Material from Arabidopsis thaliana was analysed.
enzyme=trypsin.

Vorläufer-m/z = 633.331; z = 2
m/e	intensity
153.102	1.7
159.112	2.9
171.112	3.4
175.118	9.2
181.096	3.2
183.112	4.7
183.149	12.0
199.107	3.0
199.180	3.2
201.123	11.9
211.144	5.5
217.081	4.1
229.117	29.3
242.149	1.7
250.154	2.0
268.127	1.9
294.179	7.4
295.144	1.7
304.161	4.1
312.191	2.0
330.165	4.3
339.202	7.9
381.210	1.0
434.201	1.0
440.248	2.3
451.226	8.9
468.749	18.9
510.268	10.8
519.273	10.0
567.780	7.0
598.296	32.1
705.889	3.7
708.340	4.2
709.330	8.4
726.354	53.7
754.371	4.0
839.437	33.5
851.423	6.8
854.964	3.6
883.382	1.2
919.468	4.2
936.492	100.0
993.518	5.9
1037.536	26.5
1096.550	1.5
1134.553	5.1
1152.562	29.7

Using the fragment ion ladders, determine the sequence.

The precursor ion (m/z 633.331, charge 2+) has a neutral mass of 1264.647 Da.

Reading from the C-terminal end, the y series starts at water plus a proton (19.018):
y1 175.118: +156.100 = R
y2 304.161: +129.043 = E
y3 451.226: +147.065 = F
y4 598.296: +147.070 = F
y5 726.354: +128.058 = Q
y6 839.437: +113.083 = L/I
y7 936.492: +97.055 = P
y8 1037.536: +101.044 = T
y9 1152.562: +115.026 = D
Beyond the last y ion, up to the whole peptide (MH+): 113.09 = L/I

b fragments, read from the N-terminus, starting with one proton (1.007):
b2 229.117: +228.110 = a gap consistent with D + L/I, or E + V, or M + P
b3 330.165: +101.048 = T

Sequence matched: IDTPLQFFER (theoretical mass 1264.645 Da). The masses do not tell L from I, so that choice is not read from the ladders.

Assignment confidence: 99%
Ion assignments:
mz,ion
171.112,int(TP-CO)
175.118,y1+
181.096,int(TP-H2O)
183.149,int(PL-CO)
199.107,int(TP)
201.123,a2+
211.144,int(PL)
217.081,int(DT)
229.117,b2+
242.149,int(LQ)
294.179,int(TPL-H2O)
295.144,int(FF)
304.161,y2+
312.191,int(TPL)
330.165,b3+
339.202,int(PLQ)
434.201,y3-NH3+
440.248,int(TPLQ)
451.226,y3+
468.749,y7++
510.268,y8-H2O++
519.273,y8++
567.780,y9-H2O++
598.296,y4+
708.340,y5-H2O+
709.330,y5-NH3+
726.354,y5+
839.437,y6+
919.468,y7-NH3+
936.492,y7+
1037.536,y8+
1134.553,y9-H2O+
1152.562,y9+